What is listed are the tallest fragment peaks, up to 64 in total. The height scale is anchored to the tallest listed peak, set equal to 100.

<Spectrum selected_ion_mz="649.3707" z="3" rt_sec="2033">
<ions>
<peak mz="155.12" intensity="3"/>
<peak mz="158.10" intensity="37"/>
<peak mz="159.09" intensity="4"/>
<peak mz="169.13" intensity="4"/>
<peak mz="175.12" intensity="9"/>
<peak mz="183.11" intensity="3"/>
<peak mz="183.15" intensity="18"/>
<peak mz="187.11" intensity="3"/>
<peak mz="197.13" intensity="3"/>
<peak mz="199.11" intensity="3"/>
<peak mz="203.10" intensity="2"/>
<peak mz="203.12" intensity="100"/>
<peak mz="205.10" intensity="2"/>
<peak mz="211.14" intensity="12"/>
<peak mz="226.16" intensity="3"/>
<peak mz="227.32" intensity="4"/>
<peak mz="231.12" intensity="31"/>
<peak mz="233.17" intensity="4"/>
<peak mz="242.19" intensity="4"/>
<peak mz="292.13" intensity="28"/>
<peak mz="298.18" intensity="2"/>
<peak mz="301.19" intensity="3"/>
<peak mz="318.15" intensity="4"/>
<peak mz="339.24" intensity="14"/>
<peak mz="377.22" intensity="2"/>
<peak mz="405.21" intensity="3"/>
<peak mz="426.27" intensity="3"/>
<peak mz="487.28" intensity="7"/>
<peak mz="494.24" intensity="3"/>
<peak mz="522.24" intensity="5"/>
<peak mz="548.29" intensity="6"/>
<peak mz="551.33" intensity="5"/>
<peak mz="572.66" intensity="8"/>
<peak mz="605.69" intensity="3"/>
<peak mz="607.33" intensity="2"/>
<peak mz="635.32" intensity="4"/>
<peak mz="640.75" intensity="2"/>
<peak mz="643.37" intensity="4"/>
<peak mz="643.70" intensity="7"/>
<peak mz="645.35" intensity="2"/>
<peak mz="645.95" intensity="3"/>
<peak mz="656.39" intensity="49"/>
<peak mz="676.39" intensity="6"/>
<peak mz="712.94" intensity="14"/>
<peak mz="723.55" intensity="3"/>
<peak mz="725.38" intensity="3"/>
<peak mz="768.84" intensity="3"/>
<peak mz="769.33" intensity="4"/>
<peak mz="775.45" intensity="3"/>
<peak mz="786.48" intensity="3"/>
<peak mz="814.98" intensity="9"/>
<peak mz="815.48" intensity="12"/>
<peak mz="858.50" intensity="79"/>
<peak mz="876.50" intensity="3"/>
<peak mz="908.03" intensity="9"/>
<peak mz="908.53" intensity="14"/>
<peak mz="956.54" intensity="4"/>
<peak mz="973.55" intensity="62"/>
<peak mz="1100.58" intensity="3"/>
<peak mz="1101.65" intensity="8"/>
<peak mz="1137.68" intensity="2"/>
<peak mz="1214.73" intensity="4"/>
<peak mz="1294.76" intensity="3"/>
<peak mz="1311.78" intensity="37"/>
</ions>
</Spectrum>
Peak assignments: 175.12 is y1, 548.29 is y4, 676.39 is y5, 775.45 is y6, 876.50 is y7, 1101.65 is y9, 551.33 is y9(2+), 1214.73 is y10, 1311.78 is y11, 656.39 is y11(2+), 712.94 is y12(2+), 786.48 is y13(2+), 814.98 is y14(2+), 858.50 is y15(2+), 572.66 is y15(3+), 908.03 is y16(2+), 605.69 is y16(3+), 231.12 is b2, 318.15 is b3, 522.24 is b5, 635.32 is b6, 973.55 is b9, 487.28 is b9(2+), 1294.76 is y11-NH3, 956.54 is b9-NH3, 203.12 is a2, 494.24 is a5, 607.33 is a6, 643.37 is prec-H2O(3+), 643.70 is prec-NH3(3+), 183.15 is int(IP-CO), 187.11 is int(VS), 199.11 is int(PT), 205.10 is int(GF), 211.14 is int(IP), 226.16 is int(KP), 242.19 is int(LK), 292.13 is int(SGF), 298.18 is int(PTV), 339.24 is int(PLK), 405.21 is int(SGFI), 426.27 is int(KPTV), 815.48 is y14(2+) isotope, 908.53 is y16(2+) isotope
Best candidate: MVSGFIPLKPTVKMLER, high
Molecular formula: C89H152N22O22S2
Theoretical neutral mass: 1945.0893 Da
Bond coverage: 14 of 16
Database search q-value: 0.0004
Observed mass: 1945.090 Da
Order taken from the database: M14-E16

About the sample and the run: The protease used was trypsin. Peptide fragmentation: HCD.